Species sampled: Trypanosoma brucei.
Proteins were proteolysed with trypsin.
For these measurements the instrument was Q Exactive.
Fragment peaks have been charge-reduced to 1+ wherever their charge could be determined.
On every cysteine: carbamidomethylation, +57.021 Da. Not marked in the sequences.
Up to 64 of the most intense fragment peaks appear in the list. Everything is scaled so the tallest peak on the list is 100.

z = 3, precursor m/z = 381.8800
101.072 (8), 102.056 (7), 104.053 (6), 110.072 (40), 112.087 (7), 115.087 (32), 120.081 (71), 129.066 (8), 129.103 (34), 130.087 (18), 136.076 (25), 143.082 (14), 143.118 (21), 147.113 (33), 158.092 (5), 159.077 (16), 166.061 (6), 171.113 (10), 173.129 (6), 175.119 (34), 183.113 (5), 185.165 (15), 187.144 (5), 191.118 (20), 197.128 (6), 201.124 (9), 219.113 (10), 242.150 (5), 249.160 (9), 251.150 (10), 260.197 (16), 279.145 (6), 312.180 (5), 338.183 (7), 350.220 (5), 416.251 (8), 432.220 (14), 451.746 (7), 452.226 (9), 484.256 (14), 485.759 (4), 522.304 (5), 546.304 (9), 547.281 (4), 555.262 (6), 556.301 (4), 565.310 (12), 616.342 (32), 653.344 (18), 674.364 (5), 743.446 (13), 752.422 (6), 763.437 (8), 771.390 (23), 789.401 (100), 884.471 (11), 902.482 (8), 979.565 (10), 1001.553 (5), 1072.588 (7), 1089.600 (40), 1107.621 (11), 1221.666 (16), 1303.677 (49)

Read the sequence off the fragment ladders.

The precursor is at m/z 381.8800, its charge is 3+, and its neutral mass is 1142.618 Da.

Start at 19.018 (water plus a proton) and follow the y series from the C-terminus:
y1 175.119: +156.101 = R
y2 338.183: +163.064 = Y
y3 452.226: +114.043 = N
y4 565.310: +113.084 = L/I
y6 789.401: +224.091 = a gap consistent with H + S
y7 902.482: +113.081 = L/I
y8 1001.553: +99.071 = V
y9 1072.588: +71.035 = A
MH+ minus the last y ion: 71.04 = A

Beginning at a proton (1.007), read the b ions from the N-terminus:
b2 143.082: +142.075 = perhaps A + A
b3 242.150: +99.068 = V

These singly charged ions give only part of the sequence: AAVL{224.091}LNYR. I and L are not distinguished.

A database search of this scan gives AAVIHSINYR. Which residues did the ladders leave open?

- HS: calculated 224.091, observed 224.091
The whole peptide comes to 1142.620 Da, against 1142.618 measured.

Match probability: 0.99
Explained peaks:
y1 175.119
y2 338.183
y3 452.226
y4 565.310
y6 789.401
y7 902.482
y7^2 451.746
y8 1001.553
y9 1072.588
b2 143.082
b3 242.150
y1-NH3 158.092
y6-H2O 771.390
y7-H2O 884.471
a2 115.087
int. VIH 350.220
H immonium 110.072
R-NH3 immonium 112.087
Y immonium 136.076